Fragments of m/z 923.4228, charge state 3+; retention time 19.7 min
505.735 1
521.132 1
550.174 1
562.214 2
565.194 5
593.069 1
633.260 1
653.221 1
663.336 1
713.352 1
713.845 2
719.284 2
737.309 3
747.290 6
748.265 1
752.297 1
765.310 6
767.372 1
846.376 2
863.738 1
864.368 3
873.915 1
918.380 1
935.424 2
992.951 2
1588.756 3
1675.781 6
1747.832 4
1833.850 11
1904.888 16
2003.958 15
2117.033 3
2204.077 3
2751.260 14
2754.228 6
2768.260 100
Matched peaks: 565.194 (b5+); 713.352 (y13++); 737.309 (a7+); 747.290 (b7-H2O+); 765.310 (b7+); 846.376 (b8-H2O+); 864.368 (b8+); 873.915 (y16++); 918.380 (b9-NH3+); 935.424 (b9+); 1588.756 (y14+); 1675.781 (y15+); 1833.850 (y17+); 1904.888 (y18+); 2003.958 (y19+); 2117.033 (y20+); 2204.077 (y21+); 2768.260 (prec+)
Matches: {"LC[Trioxidation]DANSIVASASYTTLTSGHHLMGDR": "very weak"}
Precursor neutral mass: 2767.247 Da

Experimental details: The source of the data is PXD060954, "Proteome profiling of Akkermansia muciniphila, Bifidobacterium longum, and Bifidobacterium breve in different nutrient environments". In terms of species, the sample is from Akkermansia muciniphila ATCC BAA-835. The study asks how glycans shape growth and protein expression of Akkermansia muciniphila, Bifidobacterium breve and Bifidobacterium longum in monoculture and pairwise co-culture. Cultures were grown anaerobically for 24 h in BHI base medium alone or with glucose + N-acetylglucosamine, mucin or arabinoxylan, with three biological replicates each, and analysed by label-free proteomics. Sample conditions: strain: ATCC BAA-835; treatment: monoculture; medium: BHI base medium; material: cell pellet; time: 24 h. Peptides were generated by digestion with trypsin. Acquired on timsTOF Pro.